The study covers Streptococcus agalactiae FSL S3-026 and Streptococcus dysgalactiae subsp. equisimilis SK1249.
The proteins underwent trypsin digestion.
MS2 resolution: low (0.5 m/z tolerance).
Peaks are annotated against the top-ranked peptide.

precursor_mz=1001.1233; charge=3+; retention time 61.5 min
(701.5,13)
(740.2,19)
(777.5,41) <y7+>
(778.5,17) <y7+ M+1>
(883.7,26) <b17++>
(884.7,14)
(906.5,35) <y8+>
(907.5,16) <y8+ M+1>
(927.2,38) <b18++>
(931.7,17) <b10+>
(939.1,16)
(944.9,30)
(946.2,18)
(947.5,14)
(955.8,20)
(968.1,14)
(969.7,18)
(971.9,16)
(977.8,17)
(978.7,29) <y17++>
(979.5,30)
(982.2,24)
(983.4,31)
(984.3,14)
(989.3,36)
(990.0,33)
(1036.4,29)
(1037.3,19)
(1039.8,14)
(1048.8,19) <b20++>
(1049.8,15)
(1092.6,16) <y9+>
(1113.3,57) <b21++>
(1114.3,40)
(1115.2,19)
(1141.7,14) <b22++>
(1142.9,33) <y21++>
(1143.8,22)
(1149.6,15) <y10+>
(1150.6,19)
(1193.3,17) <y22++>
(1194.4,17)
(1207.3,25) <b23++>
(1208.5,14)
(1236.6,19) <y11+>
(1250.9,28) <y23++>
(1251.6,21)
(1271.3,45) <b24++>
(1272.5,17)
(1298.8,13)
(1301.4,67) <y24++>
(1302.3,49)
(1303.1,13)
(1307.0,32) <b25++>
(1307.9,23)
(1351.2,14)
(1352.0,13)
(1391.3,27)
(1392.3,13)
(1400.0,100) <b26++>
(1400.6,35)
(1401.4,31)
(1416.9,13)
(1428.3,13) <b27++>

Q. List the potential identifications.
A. VAMVTDTGGVDDKSFNQSGWEGMQAWGK (confidence 0.99)

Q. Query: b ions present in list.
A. b10, b17, b18, b20, b21, b22, b23, b24, b25, b26 and b27.